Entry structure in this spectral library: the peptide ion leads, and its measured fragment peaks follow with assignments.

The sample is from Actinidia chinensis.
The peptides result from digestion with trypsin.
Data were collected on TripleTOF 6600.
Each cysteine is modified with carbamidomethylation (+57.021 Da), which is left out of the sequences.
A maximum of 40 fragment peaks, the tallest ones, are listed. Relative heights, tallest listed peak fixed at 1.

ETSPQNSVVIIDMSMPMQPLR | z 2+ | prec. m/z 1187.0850
312.164; 0.13
340.162; 0.09 <internal PQN>
355.164; 0.09
383.194; 0.09
385.255; 0.26 <y3>
409.190; 0.09
427.188; 0.22
508.262; 0.13
513.307; 0.09 <y4>
526.272; 0.17
595.277; 0.09
622.237; 0.09
625.336; 0.14
639.267; 0.13 <b6-18>
640.246; 0.09 <b6-17>
682.387; 0.09
709.300; 0.13
711.327; 0.13
716.343; 0.13
726.306; 0.21 <b7-18>
738.417; 0.13
741.408; 0.60 <y6>
825.358; 0.26 <b8-18>
843.380; 0.09 <b8>
844.395; 0.13
872.448; 0.34 <y7>
924.433; 0.30 <b9-18>
926.372; 0.09
926.437; 0.09
942.448; 0.26 <b9>
959.477; 0.26 <y8>
1055.531; 0.13 <b10>
1072.027; 0.13 <y19(2+)>
1088.586; 0.17
1090.524; 0.39 <y9>
1205.549; 0.79 <y10>
1206.532; 0.26
1318.634; 0.82 <y11>
1431.729; 1.00 <y12>
1432.710; 0.26
How sure: secure, 99%

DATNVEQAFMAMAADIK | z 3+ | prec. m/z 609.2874
104.053; 0.25 <imm M>
120.081; 0.52 <imm F>
147.115; 0.08 <y1>
159.074; 0.08 <a2>
175.088; 0.14
187.074; 0.14 <b2>
200.138; 0.14
258.112; 0.11
260.198; 0.08 <y2>
360.187; 0.08 <y7(2+)>
379.667; 0.14
384.148; 0.11 <b4-18>
435.234; 0.22
446.263; 0.33 <y4>
458.202; 0.11
475.225; 0.10
488.724; 0.08
501.228; 0.25 <b5>
517.294; 0.58 <y5>
570.845; 0.08
574.360; 0.08
630.277; 0.14 <b6>
648.341; 0.91 <y6>
686.855; 0.08
701.378; 0.08 <y7-18>
713.323; 0.19
719.378; 0.94 <y7>
720.369; 0.22
758.339; 0.16 <b7>
761.325; 0.08
762.385; 0.08
794.343; 0.14
811.356; 0.40 <b8-18>
829.367; 0.66 <b8>
850.420; 1.00 <y8>
941.427; 0.08
958.446; 0.08
976.435; 0.28 <b9>
997.475; 0.38 <y9>
1178.532; 0.14 <b11>
How sure: secure, 99%

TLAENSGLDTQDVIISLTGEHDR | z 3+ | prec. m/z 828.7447
175.120; 0.19 <y1>
187.145; 0.65 <a2>
201.086; 0.15 <internal AE>
215.140; 0.42 <b2>
286.177; 0.38 <b3>
387.223; 0.15 <a4>
397.209; 0.11 <b4-18>
415.212; 0.23 <b4>
484.234; 0.11
559.229; 0.19
598.283; 0.11 <b6-18>
599.265; 0.15 <b6-17>
613.258; 0.30 <y5>
614.252; 0.11
672.328; 0.15
672.808; 0.19
714.314; 0.57 <y6>
717.298; 0.11
727.292; 0.11
746.810; 0.11
757.703; 0.11
786.405; 0.12 <b8>
822.746; 0.15 <precursor-18(3+)>
849.905; 0.19 <y15(2+)>
850.427; 0.19
866.456; 0.11
906.472; 0.15 <y16(2+)>
914.436; 1.00 <y8>
978.488; 0.46 <y18(2+)>
1027.520; 0.93 <y9>
1135.542; 0.75 <y21(2+)>
1140.592; 0.51 <y10>
1239.670; 0.30 <y11>
1245.552; 0.15 <b12>
1354.714; 0.15 <y12>
1868.936; 0.42 <y17>
2070.013; 0.61 <y19>
2199.059; 0.38 <y20>
2253.084; 0.19 <y21-17>
2484.245; 0.15
How sure: secure, 99%

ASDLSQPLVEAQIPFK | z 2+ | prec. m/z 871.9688
129.109; 0.03
183.144; 0.03
185.168; 0.03
229.119; 0.04 <internal DL>
246.860; 0.03
251.113; 0.03
256.095; 0.06 <b3-18>
272.166; 0.03
274.105; 0.06 <b3>
294.182; 0.03 <y2>
300.148; 0.03
361.134; 0.03
387.178; 0.04
387.226; 0.03
391.235; 0.22 <y3>
436.145; 0.03
453.185; 0.03
456.204; 0.03 <b5-18>
471.184; 0.06
474.220; 0.09 <b5>
525.293; 0.03
584.266; 0.07 <b6-18>
602.277; 0.04 <b6>
606.278; 0.03
638.347; 0.04
703.407; 0.09 <y6>
751.429; 0.10
832.438; 0.06
862.862; 0.04
866.085; 0.03
931.527; 0.06 <y8>
1047.530; 0.04
1100.555; 0.03
1109.557; 0.04
1141.659; 1.00 <y10>
1269.733; 0.09 <y11>
1310.727; 0.13
1352.680; 0.06 <b13>
1356.763; 0.12 <y12>
1742.936; 0.10 <precursor>
How sure: secure, 99%

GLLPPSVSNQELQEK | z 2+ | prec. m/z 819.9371
120.077; 0.01
126.058; 0.01
138.052; 0.03
147.112; 0.01 <y1>
171.110; 0.02 <b2>
183.146; 0.01
185.156; 0.01
186.073; 0.03
195.041; 0.01
202.084; 0.01 <internal SN>
204.092; 0.02
276.154; 0.02 <y2>
284.196; 0.03 <b3>
299.100; 0.02
317.117; 0.03
366.178; 0.02
381.214; 0.01 <internal PPSV>
381.257; 0.02 <b4>
404.214; 0.02 <y3>
412.192; 0.03
430.198; 0.03
543.281; 0.03
629.815; 0.03 <y11(2+)>
664.404; 0.02 <b7>
678.344; 1.00 <y12(2+)>
734.878; 0.02 <y13(2+)>
766.357; 0.01
869.515; 0.03
888.421; 0.02
940.549; 0.02
952.467; 0.02
975.484; 0.04 <y8>
997.432; 0.10
1068.595; 0.01
1074.543; 0.03 <y9>
1096.508; 0.09
1209.593; 0.07
1226.689; 0.02
1258.632; 0.13 <y11>
1355.686; 0.21 <y12>
How sure: secure, 99%